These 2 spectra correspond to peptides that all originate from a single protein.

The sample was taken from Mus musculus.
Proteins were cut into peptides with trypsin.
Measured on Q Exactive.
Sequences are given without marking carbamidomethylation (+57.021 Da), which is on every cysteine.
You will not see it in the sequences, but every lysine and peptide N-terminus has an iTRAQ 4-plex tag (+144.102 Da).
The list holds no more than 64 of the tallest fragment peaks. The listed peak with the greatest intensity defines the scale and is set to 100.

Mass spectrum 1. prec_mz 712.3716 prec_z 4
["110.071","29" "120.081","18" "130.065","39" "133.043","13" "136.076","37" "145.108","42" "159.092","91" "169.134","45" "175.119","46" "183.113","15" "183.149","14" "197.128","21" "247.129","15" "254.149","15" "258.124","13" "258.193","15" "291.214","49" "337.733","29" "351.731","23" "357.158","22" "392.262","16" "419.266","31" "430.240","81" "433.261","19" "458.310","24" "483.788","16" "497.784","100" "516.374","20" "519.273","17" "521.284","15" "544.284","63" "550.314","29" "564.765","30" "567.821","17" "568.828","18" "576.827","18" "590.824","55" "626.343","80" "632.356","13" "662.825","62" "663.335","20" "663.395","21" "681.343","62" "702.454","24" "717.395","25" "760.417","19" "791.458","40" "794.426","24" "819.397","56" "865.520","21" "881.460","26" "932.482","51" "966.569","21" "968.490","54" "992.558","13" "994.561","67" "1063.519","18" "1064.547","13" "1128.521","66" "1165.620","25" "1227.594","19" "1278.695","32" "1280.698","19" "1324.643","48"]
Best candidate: KVWYEWAVTAPVCSSIHNPTGR - 99%
Ion assignments: 110.071: imm(H) | 133.043: imm(C(cam)) | 136.076: imm(Y) | 145.108: cleaved tag | 159.092: imm(W) | 169.134: int. PV-CO | 175.119: y1 | 197.128: int. PV | 258.124: int. WA | 351.731: b3^2 | 357.158: int. PVC | 430.240: y4 | 433.261: b4^2 | 497.784: b5^2 | 516.374: b2 | 544.284: y5 | 564.765: y10^2 | 590.824: b6^2 | 626.343: b7^2 | 662.825: y12^2 | 663.335: y6-H2O | 681.343: y6 | 702.454: b3 | 717.395: b9-H2O^2 | 794.426: y7 | 865.520: b4 | 881.460: y8 | 966.569: a5 | 968.490: y9 | 994.561: b5 | 1128.521: y10 | 1227.594: y11 | 1324.643: y12

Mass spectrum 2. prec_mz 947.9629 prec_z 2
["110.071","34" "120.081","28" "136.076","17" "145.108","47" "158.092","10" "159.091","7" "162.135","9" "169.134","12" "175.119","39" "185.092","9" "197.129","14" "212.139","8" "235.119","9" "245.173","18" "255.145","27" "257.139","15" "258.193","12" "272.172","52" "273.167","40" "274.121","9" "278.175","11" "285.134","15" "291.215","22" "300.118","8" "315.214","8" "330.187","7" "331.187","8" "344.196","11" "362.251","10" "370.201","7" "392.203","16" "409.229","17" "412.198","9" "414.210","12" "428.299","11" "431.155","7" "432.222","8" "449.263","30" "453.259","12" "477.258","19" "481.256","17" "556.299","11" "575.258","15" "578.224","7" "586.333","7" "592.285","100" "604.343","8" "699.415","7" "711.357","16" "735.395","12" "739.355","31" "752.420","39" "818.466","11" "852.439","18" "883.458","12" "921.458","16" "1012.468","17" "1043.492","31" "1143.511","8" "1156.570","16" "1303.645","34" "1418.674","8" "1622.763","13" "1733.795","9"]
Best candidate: QGFDFLCMPVFHPR - 99%
Ion assignments: 110.071: imm(H) | 120.081: imm(F) | 145.108: cleaved tag | 158.092: y1-NH3 | 169.134: int. PV-CO | 175.119: y1 | 197.129: int. PV | 235.119: int. HP | 245.173: a1 | 255.145: y2-NH3 | 257.139: int. FH-CO | 272.172: y2 | 273.167: b1 | 274.121: int. LC | 285.134: int. FH | 330.187: b2 | 344.196: int. PVF | 392.203: y3-NH3 | 409.229: y3 | 449.263: a3 | 477.258: b3 | 481.256: int. PVFH | 556.299: y4 | 575.258: b4-NH3 | 592.285: b4 | 711.357: a5 | 735.395: y6-NH3 | 739.355: b5 | 752.420: y6 | 852.439: b6 | 883.458: y7 | 1012.468: b7 | 1043.492: y8 | 1143.511: b8 | 1156.570: y9 | 1303.645: y10 | 1418.674: y11 | 1622.763: y13

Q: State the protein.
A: Protein arginine N-methyltransferase 5 (Prmt5, Q8CIG8).

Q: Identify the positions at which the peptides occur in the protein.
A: QGFDFLCMPVFHPR (36-49), KVWYEWAVTAPVCSSIHNPTGR (610-631).

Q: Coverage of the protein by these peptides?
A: The covered part amounts to 36 of 637 residues (6%).